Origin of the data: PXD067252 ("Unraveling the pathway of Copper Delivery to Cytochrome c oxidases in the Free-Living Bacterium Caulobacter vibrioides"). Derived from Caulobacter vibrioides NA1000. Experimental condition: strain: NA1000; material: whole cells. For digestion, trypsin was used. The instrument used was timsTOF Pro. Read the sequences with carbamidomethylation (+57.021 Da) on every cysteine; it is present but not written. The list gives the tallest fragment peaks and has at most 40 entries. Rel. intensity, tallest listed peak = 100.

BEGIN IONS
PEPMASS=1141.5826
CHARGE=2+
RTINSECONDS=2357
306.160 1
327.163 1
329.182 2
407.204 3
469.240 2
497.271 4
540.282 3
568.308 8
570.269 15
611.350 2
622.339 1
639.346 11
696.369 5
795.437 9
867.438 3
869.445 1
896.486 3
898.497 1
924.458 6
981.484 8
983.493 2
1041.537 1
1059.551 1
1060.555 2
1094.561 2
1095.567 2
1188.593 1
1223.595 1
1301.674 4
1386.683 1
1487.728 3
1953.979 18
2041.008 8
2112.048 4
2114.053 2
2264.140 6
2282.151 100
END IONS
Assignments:
p	2282.151
y19	1953.979
y4	570.269
b8	639.346
b10	795.437
b7	568.308
y9	981.484
y20	2041.008
y8	924.458
b9	696.369
y21	2112.048
b6	497.271
b14	1301.674
y13	1487.728
y3	407.204
b11	896.486
y7	867.438
a8	611.350
y10 M+1	1095.567
b4	329.182
y10	1094.561
b13	1188.593
y12	1386.683
y11	1223.595
b12	1059.551
b12-H2O	1041.537
y2	306.160
Likeliest peptide: AVASPAAAGVTYELGGPTVYTMR
P(correct): 0.99
Modifications: none
Elemental formula: C101H160N26O32S
Precursor mass error: +4.1 ppm
Cleavages seen: 17 of 22
Protein: NADH-ubiquinone oxidoreductase subunit (CCNA_03718, A0A0H3CCA7)
Position in protein: 199-221
Protein's organism: Caulobacter vibrioides
Residues the ladder does not order: A1-V2, P5-A6, P17-V19, M22-R23